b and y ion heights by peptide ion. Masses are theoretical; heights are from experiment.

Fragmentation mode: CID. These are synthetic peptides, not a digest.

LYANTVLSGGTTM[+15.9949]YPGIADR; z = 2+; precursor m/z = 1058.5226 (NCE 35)
mz 361.183 intens 14 (y3+); mz 462.235 intens 2 (b4+); mz 474.267 intens 2 (y4+);
mz 531.289 intens 7 (y5+); mz 563.282 intens 3 (b5+); mz 599.282 intens 3 (y11++);
mz 627.793 intens 4 (y12++); mz 628.341 intens 100 (y6+); mz 662.351 intens 11 (b6+);
mz 775.435 intens 6 (b7+); mz 777.385 intens 2 (y15++); mz 791.405 intens 57 (y7+);
mz 827.909 intens 7 (y16++); mz 862.467 intens 5 (b8+); mz 884.930 intens 5 (y17++);
mz 919.488 intens 6 (b9+); mz 920.449 intens 10 (y18++); mz 938.440 intens 16 (y8+);
mz 976.510 intens 5 (b10+); mz 1001.981 intens 3 (y19++); mz 1039.488 intens 17 (y9+);
mz 1077.557 intens 3 (b11+); mz 1140.535 intens 14 (y10+); mz 1178.605 intens 2 (b12+);
mz 1197.557 intens 28 (y11+); mz 1254.578 intens 66 (y12+); mz 1325.641 intens 12 (b13+);
mz 1341.610 intens 74 (y13+); mz 1454.694 intens 67 (y14+); mz 1488.704 intens 24 (b14+);
mz 1553.763 intens 11 (y15+); mz 1585.757 intens 2 (b15+); mz 1654.811 intens 3 (y16+);
mz 1755.862 intens 11 (b17+); mz 1826.899 intens 3 (b18+); mz 1941.926 intens 2 (b19+)

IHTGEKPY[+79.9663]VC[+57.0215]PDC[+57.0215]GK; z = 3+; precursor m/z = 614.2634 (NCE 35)
mz 251.150 intens 20 (b2+); mz 352.198 intens 2 (b3+); mz 364.165 intens 15 (y3+);
mz 368.641 intens 2 (y6++); mz 503.723 intens 3 (b8++); mz 538.262 intens 2 (b5+);
mz 539.690 intens 2 (y8++); mz 553.258 intens 3 (b9++); mz 576.245 intens 29 (y5+);
mz 588.217 intens 40 (y9++); mz 633.273 intens 5 (b10++); mz 652.264 intens 4 (y10++);
mz 666.357 intens 3 (b6+); mz 736.275 intens 5 (y6+); mz 739.313 intens 6 (b12++);
mz 745.296 intens 26 (y12++); mz 795.820 intens 100 (y13++); mz 835.344 intens 3 (y7+);
mz 847.839 intens 2 (b14++); mz 864.349 intens 2 (y14++); mz 1175.426 intens 7 (y9+)

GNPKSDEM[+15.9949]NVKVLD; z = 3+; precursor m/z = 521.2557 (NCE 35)
mz 172.072 intens 5 (b2+); mz 247.129 intens 3 (y2+); mz 417.723 intens 3 (y7++);
mz 438.182 intens 4 (b8++); mz 474.292 intens 16 (y4+); mz 482.244 intens 4 (y8++);
mz 484.251 intens 2 (b5+); mz 495.203 intens 8 (b9++); mz 544.737 intens 14 (b10++);
mz 573.361 intens 4 (y5+); mz 583.274 intens 1 (y10++); mz 599.278 intens 3 (b6+);
mz 608.785 intens 4 (b11++); mz 647.321 intens 4 (y11++); mz 658.319 intens 33 (b12++);
mz 687.404 intens 19 (y6+); mz 695.848 intens 100 (y12++); mz 714.861 intens 85 (b13++);
mz 728.321 intens 2 (b7+); mz 1088.468 intens 2 (b10+)